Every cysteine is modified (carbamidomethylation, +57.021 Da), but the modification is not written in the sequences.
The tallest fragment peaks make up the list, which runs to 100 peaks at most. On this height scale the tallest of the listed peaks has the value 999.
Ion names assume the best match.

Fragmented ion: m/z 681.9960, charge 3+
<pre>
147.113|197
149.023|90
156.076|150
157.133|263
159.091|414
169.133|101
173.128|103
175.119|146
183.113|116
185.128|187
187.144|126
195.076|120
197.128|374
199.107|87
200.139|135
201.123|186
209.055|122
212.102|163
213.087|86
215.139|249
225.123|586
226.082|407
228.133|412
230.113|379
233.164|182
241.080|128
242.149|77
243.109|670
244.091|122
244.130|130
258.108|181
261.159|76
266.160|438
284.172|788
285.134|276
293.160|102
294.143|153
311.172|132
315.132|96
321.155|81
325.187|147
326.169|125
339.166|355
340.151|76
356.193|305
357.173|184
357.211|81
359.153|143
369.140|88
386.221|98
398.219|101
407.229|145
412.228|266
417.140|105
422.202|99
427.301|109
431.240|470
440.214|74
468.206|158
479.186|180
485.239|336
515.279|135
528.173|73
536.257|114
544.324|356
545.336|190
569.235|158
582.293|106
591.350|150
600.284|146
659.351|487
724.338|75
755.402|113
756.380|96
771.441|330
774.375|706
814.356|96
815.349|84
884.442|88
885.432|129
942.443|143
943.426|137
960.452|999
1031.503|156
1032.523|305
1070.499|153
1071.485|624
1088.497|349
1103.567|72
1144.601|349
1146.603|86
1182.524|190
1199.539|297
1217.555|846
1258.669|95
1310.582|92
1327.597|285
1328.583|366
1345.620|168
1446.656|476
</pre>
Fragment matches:
- 147.113: y1 +K
- 284.172: y2 +H
- 431.240: y3 +F
- 544.324: y4 +L
- 659.351: y5 +D
- 774.375: y6 +D
- 960.452: y7 +W
- 1217.555: y9 +EQ
- 1345.620: y10 +Q
- 1446.656: y11 +T
- 357.173: b3 +(ac)-SIN
- 485.239: b4 +Q
- 266.160: y2-H2O
- 942.443: y7-H2O
- 943.426: y7-NH3
- 1070.499: y8-H2O
- 1071.485: y8-NH3
- 1199.539: y9-H2O
- 600.284: y9-H2O++
- 1327.597: y10-H2O
- 1328.583: y10-NH3
- 225.123: b2-H2O
- 339.166: b3-H2O
- 340.151: b3-NH3
- 468.206: b4-NH3
- 215.139: a2
- 200.139: int. IN-CO
- 212.102: int. TQ-H2O
- 228.133: int. IN
- 230.113: int. TQ
- 233.164: int. LF-CO
- 242.149: int. QL
- 243.109: int. NQ
- 258.108: int. QE
- 261.159: int. LF
- 285.134: int. FH
- 356.193: int. INQ
- 359.153: int. TQE
- 398.219: int. LFH
- 417.140: int. WDD
- 159.091: Imm-W
Possible identities: {"(ac)-SINQLTQEQWDDLFHK": "very strong"}
PTMs: acetylation on the N-terminus | Calculated mass: 2042.9698 Da | Precursor error: -1.8 ppm | Intensity explained: 61% | Bonds covered: 12 of 15 | Order not fixed by the main ion series: S1-N3, E8-Q9
Apparently also in the isolation window: LAENISGVILFEETLHQK (3+, m/z 681.04): b2 185.128, y3 412.228, y6 755.402, y7 884.442, y9 1144.601

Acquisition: Species of origin: Schistosoma mansoni. The sample: material: male posterior third (back end); time: adult, 45 days after mouse infection; sex: male. Protein cleavage by trypsin.